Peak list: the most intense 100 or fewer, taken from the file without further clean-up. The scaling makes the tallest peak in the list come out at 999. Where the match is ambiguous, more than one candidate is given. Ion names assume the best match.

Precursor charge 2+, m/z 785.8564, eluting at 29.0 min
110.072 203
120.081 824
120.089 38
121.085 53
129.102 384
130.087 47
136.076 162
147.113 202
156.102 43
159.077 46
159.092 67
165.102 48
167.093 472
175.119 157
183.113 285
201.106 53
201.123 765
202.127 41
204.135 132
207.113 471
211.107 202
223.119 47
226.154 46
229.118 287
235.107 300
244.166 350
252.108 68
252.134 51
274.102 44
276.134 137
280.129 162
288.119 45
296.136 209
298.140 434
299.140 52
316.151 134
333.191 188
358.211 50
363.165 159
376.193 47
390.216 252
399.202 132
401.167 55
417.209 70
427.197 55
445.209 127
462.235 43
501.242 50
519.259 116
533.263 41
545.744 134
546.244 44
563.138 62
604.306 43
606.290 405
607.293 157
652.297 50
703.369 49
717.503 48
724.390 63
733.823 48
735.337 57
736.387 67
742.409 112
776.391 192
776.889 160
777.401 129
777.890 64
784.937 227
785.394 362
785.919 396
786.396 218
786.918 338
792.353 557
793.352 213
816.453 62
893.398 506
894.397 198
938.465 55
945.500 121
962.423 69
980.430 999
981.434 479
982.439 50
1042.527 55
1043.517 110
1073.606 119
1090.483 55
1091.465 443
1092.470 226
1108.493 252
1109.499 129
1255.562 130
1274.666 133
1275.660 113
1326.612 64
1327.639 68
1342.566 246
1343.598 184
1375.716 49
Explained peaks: 147.113 = y(1) | 333.191 = y(2) | 519.259 = y(3) | 606.290 = y(4) | 735.337 = y(5) | 792.353 = y(6) | 893.398 = y(7) | 980.430 = y(8) | 1108.493 = y(9) | 1255.562 = y(10) | 229.118 = b(2) | 316.151 = b(3) | 129.102 = y(1)-H2O | 130.087 = y(1)-NH3 | 501.242 = y(3)-H2O | 962.423 = y(8)-H2O | 1090.483 = y(9)-H2O | 1091.465 = y(9)-NH3 | 545.744 = y(9)-H2O^2 | 211.107 = b(2)-H2O | 298.140 = b(3)-H2O | 445.209 = b(4)-H2O | 201.123 = a(2) | 159.077 = int TG | 207.113 = int SF-CO | 235.107 = int SF | 274.102 = int SE(+57.02) | 276.134 = int FQ | 288.119 = int TGE | 363.165 = int SFQ | 462.235 = int VSFQ | 120.081 = F immonium | 159.092 = W immonium | 121.085 = F immonium isotope | 202.127 = a(2) isotope | 299.140 = b(3)-H2O isotope | 546.244 = y(9)-H2O^2 isotope | 607.293 = y(4) isotope | 793.352 = y(6) isotope | 894.397 = y(7) isotope | 981.434 = y(8) isotope | 982.439 = y(8) 2nd isotope | 1092.470 = y(9)-NH3 isotope | 1109.499 = y(9) isotope
Candidate: EVSFQSTGESE(+57.02)WK (prob. 0.75)
Observed mass: 1569.698 Da

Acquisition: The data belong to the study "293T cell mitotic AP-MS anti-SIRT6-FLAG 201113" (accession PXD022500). The sample originates from Homo sapiens. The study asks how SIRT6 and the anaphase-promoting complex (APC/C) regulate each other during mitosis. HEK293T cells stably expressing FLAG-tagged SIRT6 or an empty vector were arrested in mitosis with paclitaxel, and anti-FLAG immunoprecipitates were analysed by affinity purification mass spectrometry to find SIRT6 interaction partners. The sample: strain: HEK293T; material: cells; treatment: paclitaxel (mitotic arrest); time: mitosis; medium: DMEM with 10% fetal bovine serum; extract: anti-FLAG immunoprecipitation, in-gel digest. Enzyme used for proteolysis: trypsin. Note that the data were acquired on Q Exactive HF with HCD fragmentation.